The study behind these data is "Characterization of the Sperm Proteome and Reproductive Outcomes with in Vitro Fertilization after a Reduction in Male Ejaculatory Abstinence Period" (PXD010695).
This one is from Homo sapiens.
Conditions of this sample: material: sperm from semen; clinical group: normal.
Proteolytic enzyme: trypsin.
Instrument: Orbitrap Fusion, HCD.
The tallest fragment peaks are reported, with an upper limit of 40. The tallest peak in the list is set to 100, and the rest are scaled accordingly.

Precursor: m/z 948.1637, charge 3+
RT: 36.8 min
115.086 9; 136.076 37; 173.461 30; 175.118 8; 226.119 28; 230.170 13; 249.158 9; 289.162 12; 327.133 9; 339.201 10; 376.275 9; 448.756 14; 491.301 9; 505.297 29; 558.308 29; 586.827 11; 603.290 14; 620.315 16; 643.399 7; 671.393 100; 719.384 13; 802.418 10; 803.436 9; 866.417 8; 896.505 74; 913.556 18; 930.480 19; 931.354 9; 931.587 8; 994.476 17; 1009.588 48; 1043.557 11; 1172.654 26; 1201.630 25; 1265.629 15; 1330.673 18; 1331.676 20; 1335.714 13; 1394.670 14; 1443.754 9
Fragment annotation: 175.118 [y1] | 289.162 [y2] | 620.315 [y4] | 719.384 [y5] | 866.417 [y6] | 994.476 [y7] | 1265.629 [y10] | 1394.670 [y11] | 558.308 [b3] | 671.393 [b4] | 896.505 [b6] | 1009.588 [b7] | 1172.654 [b8] | 1335.714 [b9] | 603.290 [y4-NH3] | 802.418 [y6-CH4SO] | 930.480 [y7-CH4SO] | 1043.557 [y8-CH4SO] | 1201.630 [y10-CH4SO] | 1330.673 [y11-CH4SO] | 1443.754 [y12-CH4SO] | 643.399 [a4] | 226.119 [int. PQ] | 327.133 [int. YY] | 339.201 [int. QLP] | 136.076 [imm(Y)] | 230.170 [tag ion] | 1331.676 [y11-CH4SO isotope]
Proposed peptide: (tmt)-AEQLPQIYYIEGTLQM(ox)VW(diox)INR - probable
Chemical formula: C126[13C]4H201N30[15N]O38S | Calculated mass: 2841.4574 Da | From protein: Zona pellucida-binding protein 1 (ZPBP, Q9BS86) | Residues: 281-301 | Taxon: Homo sapiens | Order not shown by the fragments: A1-Q3, P5-Q6, G12-L14, W18-I19